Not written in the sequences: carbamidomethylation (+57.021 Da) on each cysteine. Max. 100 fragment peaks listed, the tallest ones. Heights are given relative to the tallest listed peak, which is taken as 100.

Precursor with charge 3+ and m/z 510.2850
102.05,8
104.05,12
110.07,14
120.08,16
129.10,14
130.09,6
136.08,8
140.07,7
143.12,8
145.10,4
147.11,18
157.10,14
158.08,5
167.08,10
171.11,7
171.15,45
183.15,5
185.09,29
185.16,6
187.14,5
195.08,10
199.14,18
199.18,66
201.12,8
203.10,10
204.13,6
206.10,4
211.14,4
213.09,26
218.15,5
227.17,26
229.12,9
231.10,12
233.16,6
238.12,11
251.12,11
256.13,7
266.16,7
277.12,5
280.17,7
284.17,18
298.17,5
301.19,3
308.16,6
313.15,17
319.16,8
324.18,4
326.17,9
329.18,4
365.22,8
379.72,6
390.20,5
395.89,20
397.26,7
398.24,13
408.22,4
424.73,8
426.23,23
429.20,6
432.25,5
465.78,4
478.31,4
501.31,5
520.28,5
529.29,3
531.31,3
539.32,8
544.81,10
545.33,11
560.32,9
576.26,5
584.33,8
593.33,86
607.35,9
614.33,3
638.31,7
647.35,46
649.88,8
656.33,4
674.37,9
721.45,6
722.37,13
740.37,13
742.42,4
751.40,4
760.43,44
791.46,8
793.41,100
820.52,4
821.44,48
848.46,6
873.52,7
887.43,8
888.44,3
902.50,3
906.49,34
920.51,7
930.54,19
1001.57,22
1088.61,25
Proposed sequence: ETLPSAGIISYLHK
Estimated confidence: 99%
PTMs: none | Calculated monoisotopic mass: 1527.8297 Da | Intensity explained: 44% | Bond coverage: 12 of 13 | Order not shown by the fragments: E1-T2
Peak annotations:
m/z 102.05: a1+
m/z 110.07: Imm-H
m/z 129.10: y1-H2O+
m/z 130.09: y1-NH3+
m/z 136.08: Imm-Y
m/z 147.11: y1+
m/z 203.10: a2+
m/z 213.09: b2-H2O+
m/z 231.10: b2+
m/z 238.12: internal PSA-H2O
m/z 256.13: internal PSA
m/z 266.16: y2-H2O+
m/z 280.17: internal LPS-H2O
m/z 284.17: y2+
m/z 298.17: internal LPS
m/z 313.15: internal PSAG
m/z 324.18: y5++
m/z 326.17: b3-H2O+
m/z 329.18: internal SAGI
m/z 395.89: y11+++
m/z 397.26: y3+
m/z 426.23: internal PSAGI
m/z 465.78: y8++
m/z 539.32: internal PSAGII
m/z 544.81: y10++
m/z 560.32: y4+
m/z 584.33: y11-H2O++
m/z 593.33: y11++
m/z 638.31: b7-H2O+
m/z 647.35: y5+
m/z 649.88: y12++
m/z 656.33: b7+
m/z 742.42: y6-H2O+
m/z 751.40: b8-H2O+
m/z 760.43: y6+
m/z 873.52: y7+
m/z 930.54: y8+
m/z 1001.57: y9+
m/z 1088.61: y10+

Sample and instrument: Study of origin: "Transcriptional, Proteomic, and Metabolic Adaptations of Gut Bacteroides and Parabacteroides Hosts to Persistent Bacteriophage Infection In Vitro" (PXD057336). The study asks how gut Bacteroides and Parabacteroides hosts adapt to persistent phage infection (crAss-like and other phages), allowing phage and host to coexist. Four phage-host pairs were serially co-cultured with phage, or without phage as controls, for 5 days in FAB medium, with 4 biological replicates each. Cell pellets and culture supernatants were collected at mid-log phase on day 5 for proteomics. The peptides come from proteins digested with trypsin. MS instrument: Orbitrap Exploris 480 | fragmentation: HCD.